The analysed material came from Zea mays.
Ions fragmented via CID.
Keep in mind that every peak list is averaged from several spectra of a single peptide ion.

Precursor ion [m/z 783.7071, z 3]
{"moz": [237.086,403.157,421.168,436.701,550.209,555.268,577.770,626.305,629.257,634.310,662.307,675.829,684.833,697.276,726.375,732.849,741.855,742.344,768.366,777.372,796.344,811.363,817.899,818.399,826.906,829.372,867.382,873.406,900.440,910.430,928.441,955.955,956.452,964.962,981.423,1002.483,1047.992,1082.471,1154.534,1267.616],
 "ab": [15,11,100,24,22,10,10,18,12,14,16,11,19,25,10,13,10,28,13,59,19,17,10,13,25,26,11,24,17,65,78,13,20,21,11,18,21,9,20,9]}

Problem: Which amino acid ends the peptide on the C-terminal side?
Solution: M, that is, methionine.

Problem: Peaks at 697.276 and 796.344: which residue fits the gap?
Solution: The difference is 99.068, which corresponds to valine (V), residue mass 99.068.

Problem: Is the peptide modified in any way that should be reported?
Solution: The answer is no.

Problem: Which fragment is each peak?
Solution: 237.086 y2, 421.168 y4, 550.209 y5, 697.276 y6, 796.344 y7, 867.382 y8, 981.423 y9, 1082.471 y10, 629.257 b5, 742.344 b6, 829.372 b7, 928.441 b8, 1154.534 b10, 577.770 b10^2+, 1267.616 b11, 634.310 b11^2+, 684.833 b12^2+, 741.855 b13^2+, 777.372 b14^2+, 826.906 b15^2+, 900.440 b16^2+, 964.962 b17^2+, 403.157 y4-H2O, 811.363 b7-H2O, 910.430 b8-H2O, 675.829 b12-H2O^2+, 732.849 b13-H2O^2+, 768.366 b14-H2O^2+, 817.899 b15-H2O^2+, 818.399 b15-NH3^2+, 955.955 b17-H2O^2+, 956.452 b17-NH3^2+, 1047.992 b19-H2O^2+, 555.268 internal-PEITN, 626.305 internal-PEITNA

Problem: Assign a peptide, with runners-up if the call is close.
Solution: {"AYHEQLSVPEITNAVFEPSSM": 0.99}

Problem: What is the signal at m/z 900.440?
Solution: The ion at m/z 900.440 is b16^2+, corresponding to the first 16 residues (AYHEQLSVPEITNAVF), charge 2+.

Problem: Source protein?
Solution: Tubulin alpha-5 chain (TUBA5, Q02245), residues 281 to 301 (not unique: other genes encoding it, 1).

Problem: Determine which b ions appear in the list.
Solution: b5, b6, b7, b8, b10, b11, b12, b13, b14, b15, b16 and b17.